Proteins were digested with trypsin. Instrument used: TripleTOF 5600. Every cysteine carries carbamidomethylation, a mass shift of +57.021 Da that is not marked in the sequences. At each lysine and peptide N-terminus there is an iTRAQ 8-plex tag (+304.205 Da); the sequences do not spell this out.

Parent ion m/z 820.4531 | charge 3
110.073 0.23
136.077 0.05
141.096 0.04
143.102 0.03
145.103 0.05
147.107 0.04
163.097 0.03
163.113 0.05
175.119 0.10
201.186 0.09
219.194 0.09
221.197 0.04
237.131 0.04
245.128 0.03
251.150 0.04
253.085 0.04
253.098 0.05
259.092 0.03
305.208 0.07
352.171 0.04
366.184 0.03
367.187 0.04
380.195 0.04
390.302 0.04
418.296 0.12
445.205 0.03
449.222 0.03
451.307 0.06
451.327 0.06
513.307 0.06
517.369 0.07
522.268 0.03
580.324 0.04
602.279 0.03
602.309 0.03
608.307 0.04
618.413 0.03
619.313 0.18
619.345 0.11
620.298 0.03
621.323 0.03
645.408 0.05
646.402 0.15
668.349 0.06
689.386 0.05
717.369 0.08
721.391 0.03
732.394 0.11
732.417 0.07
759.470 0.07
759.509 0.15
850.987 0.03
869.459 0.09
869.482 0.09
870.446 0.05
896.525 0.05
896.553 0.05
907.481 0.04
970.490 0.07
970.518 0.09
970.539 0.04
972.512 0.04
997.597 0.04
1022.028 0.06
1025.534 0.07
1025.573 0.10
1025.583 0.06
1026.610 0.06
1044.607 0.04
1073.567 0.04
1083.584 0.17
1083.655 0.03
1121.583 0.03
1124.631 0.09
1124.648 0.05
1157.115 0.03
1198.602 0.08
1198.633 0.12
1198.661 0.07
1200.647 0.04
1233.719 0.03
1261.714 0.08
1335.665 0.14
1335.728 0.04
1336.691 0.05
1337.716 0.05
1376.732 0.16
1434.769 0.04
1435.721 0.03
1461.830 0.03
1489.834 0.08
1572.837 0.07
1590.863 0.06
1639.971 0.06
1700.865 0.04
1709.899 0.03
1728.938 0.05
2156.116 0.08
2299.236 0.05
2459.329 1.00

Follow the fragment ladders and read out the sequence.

Precursor m/z = 820.4531, charge = 3+, neutral mass = 2458.337 Da.

y-ion series, C-terminus onward, starting at 19.018 (water plus a proton):
y1 175.119: +156.101 = R
y(n) 522.268: +347.149 = an unassigned stretch
y(n) 619.313: +97.045 = P
y(n) 732.394: +113.081 = L/I
y(n) 869.459: +137.065 = H
y(n) 970.518: +101.059 = T
y(n) 1083.584: +113.066 = L/I
y(n) 1335.665: +252.081 = a gap, perhaps D + H
Going from the last y ion to the whole peptide (MH+): 1123.68 = an unassigned stretch

Reading from the N-terminal end, the b series starts at a proton (1.007):
b1 418.296: +417.289 = L/I with the terminal +304.21
b2 517.369: +99.073 = V
b3 646.402: +129.033 = E
b5 896.553: +250.151 = a gap, perhaps H + L/I
b6 1025.583: +129.030 = E
b7 1124.648: +99.065 = V
b8 1261.714: +137.066 = H
b9 1376.732: +115.018 = D
b10 1489.834: +113.102 = L/I
b11 1590.863: +101.029 = T

Combined: LVE<250.151>EVHDLTHLP<347.149>R. These steps give only the mass of each gap. Any L could be I.

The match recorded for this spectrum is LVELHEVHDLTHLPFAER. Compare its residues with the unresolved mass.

LH accounts for the 250.151 gap (calc. 250.143).
FAE accounts for the 347.149 gap (calc. 347.148).
Total: 2458.328 Da calculated, 2458.337 Da from the precursor.

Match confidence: 99%
Peaks accounted for: imm H 110.073 | y1 175.119 | internal ELH 380.195 | a1 390.302 | b1 418.296 | internal PFAE 445.205 | b6(2+) 513.307 | b2 517.369 | y4 522.268 | a3 618.413 | y5 619.313 | b3 646.402 | y11(2+) 668.349 | y6 732.394 | y7 869.459 | b5 896.553 | y15(2+) 907.481 | y8 970.518 | a6 997.597 | b6 1025.583 | y9 1083.584 | b7 1124.648 | y10 1198.633 | a8 1233.719 | b8 1261.714 | y11 1335.665 | b9 1376.732 | y12 1434.769 | a10 1461.830 | b10 1489.834 | b11-H2O 1572.837 | b11 1590.863 | y14 1700.865 | b12-H2O 1709.899 | precursor 2459.329